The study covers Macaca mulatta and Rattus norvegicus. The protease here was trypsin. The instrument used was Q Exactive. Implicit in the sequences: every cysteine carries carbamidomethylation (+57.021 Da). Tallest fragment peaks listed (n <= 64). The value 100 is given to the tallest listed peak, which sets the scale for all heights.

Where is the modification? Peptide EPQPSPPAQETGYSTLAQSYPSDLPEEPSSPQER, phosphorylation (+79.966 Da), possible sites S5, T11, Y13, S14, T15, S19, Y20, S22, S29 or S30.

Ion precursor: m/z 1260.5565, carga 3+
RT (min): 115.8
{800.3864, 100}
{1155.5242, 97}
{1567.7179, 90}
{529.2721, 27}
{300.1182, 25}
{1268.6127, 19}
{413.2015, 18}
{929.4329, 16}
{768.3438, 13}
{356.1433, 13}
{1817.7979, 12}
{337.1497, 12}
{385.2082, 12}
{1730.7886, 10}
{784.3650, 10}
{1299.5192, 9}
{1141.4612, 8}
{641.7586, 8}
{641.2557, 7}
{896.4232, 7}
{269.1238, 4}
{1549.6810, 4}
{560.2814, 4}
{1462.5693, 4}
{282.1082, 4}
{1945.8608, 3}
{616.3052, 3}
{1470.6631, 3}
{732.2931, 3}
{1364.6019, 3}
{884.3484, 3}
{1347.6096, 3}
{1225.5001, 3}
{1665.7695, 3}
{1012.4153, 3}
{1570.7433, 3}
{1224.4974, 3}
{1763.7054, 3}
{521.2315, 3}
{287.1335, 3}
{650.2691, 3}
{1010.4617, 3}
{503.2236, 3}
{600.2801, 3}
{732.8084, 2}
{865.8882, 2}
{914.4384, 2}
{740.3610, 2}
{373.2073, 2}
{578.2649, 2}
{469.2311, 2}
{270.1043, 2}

Judged by b8+ at 884.3484, b9+ at 1012.4153 and b10+ at 1141.4612, the fit is to S5 and not to T11. b8+ at 884.3484, b10+ at 1141.4612 and b12+ at 1299.5192: consistent with S5, not with Y13. Fits S5, not S14: b10+ at 1141.4612, b12+ at 1299.5192 and b13+ at 1462.5693. Localized to S5: EPQPS[+79.9663]PPAQETGYSTLAQSYPSDLPEEPSSPQER.

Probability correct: 0.99
Explained peaks:
m/z 529.2721: y4+
m/z 616.3052: y5+
m/z 800.3864: y7+
m/z 929.4329: y8+
m/z 1155.5242: y10+
m/z 578.2649: y10++
m/z 1268.6127: y11+
m/z 1470.6631: y13+
m/z 1567.7179: y14+
m/z 784.3650: y14++
m/z 1730.7886: y15+
m/z 865.8882: y15++
m/z 1817.7979: y16+
m/z 1945.8608: y17+
m/z 884.3484: b8+
m/z 1012.4153: b9+
m/z 1141.4612: b10+
m/z 1299.5192: b12+
m/z 1462.5693: b13+
m/z 287.1335: y2-NH3+
m/z 337.1497: b3-H2O+
m/z 521.2315: b5-H3PO4+
m/z 914.4384: b9-H3PO4+
m/z 1224.4974: b11-H2O+
m/z 1225.5001: b11-NH3+
m/z 1364.6019: b13-H3PO4+
m/z 1665.7695: b16-H3PO4+
m/z 282.1082: int. PSD-H2O
m/z 300.1182: int. PSD
m/z 356.1433: int. PEE
m/z 373.2073: int. STLA
m/z 413.2015: int. PSDL
m/z 469.2311: int. LPEE